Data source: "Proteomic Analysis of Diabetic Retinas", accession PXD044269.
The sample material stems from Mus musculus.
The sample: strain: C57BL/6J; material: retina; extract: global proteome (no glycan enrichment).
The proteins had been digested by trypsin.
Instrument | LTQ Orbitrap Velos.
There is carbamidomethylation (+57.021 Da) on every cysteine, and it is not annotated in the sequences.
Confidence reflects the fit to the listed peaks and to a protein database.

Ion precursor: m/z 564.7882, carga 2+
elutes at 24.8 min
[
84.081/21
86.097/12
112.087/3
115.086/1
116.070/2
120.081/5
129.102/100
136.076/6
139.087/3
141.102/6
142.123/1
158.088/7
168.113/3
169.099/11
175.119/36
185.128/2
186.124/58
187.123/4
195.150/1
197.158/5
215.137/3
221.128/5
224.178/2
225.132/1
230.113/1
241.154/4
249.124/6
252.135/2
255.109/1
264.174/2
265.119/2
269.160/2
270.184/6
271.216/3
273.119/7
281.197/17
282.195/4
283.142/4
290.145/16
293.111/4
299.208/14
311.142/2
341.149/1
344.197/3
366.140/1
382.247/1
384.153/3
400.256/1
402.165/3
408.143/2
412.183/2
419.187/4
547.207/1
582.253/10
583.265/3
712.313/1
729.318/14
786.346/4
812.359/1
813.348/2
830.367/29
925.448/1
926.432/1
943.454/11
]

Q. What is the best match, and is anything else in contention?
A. {"GKITFYEDR": "99%"}

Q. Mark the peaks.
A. 84.08: imm K-NH3, 86.10: imm L/I, 112.09: imm R-NH3, 120.08: imm F, 136.08: imm Y, 168.11: b2-H2O, 169.10: b2-NH3, 175.12: y1, 186.12: b2, 215.14: internal-IT, 221.13: internal-TF-CO, 249.12: internal-TF, 265.12: internal-YE-CO, 271.22: a3, 273.12: y2-NH3, 281.20: b3-H2O, 283.14: internal-FY-CO, 290.15: y2, 293.11: internal-YE, 299.21: b3, 311.14: internal-FY, 382.25: b4-H2O, 400.26: b4, 402.17: y3-NH3, 408.14: internal-YED, 419.19: y3, 582.25: y4, 729.32: y5, 812.36: y6-H2O, 813.35: y6-NH3, 830.37: y6, 925.45: y7-H2O, 926.43: y7-NH3, 943.45: y7

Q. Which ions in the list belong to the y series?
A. y1, y2, y3, y4, y5, y6 and y7.

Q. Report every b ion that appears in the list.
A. b2, b3 and b4.

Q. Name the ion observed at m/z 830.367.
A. m/z 830.367, ion y6, the last 6 residues (TFYEDR), charge 1+.

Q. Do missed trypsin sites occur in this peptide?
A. Yes; the enzyme missed 1, after K2.